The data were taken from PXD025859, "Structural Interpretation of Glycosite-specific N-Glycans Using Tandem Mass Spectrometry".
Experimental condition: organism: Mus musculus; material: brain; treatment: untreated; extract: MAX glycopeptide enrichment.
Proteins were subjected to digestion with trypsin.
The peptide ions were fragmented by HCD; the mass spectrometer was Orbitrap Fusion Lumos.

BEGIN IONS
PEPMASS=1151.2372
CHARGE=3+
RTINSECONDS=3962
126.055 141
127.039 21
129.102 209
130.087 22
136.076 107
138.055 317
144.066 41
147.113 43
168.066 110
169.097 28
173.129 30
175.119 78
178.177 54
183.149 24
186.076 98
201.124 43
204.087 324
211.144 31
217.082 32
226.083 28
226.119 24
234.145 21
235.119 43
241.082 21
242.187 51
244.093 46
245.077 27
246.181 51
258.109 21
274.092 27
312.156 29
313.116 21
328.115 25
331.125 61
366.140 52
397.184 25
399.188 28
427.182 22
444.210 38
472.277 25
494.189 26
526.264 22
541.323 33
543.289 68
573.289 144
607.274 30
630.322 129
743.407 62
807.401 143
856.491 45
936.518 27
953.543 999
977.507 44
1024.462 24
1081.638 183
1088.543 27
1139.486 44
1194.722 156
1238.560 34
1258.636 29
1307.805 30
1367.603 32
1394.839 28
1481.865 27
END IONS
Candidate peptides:
1. ISENYSDKSDVENADESSSSILKPLISPAAER, very strong, 99%
Theoretical neutral mass: 3450.6638 Da
Precursor error: +7.5 ppm
Share of listed intensity explained: 57%
Backbone bonds with an ion: 18 of 31
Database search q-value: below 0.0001
Observed mass: 3450.690 Da
Peak assignments: 136.076 [imm(Y)], 169.097 [int PA], 173.129 [a2], 175.119 [y1], 183.149 [int PL-28], 201.124 [b2], 211.144 [int PL], 217.082 [int SE], 226.083 [int EN-18], 242.187 [int LK], 244.093 [int EN], 245.077 [int DE], 312.156 [b3-18], 313.116 [int SEN-18], 331.125 [int SEN], 427.182 [b4-17], 444.210 [b4], 494.189 [int SENY], 526.264 [y5-17], 541.323 [y10^2], 543.289 [y5], 607.274 [b5], 630.322 [y6], 743.407 [y7], 856.491 [y8], 936.518 [y9-17], 953.543 [y9], 977.507 [y19-17^2], 1024.462 [b9], 1081.638 [y10], 1139.486 [b10], 1194.722 [y11], 1238.560 [b11], 1307.805 [y12], 1367.603 [b12], 1394.839 [y13], 1481.865 [y14]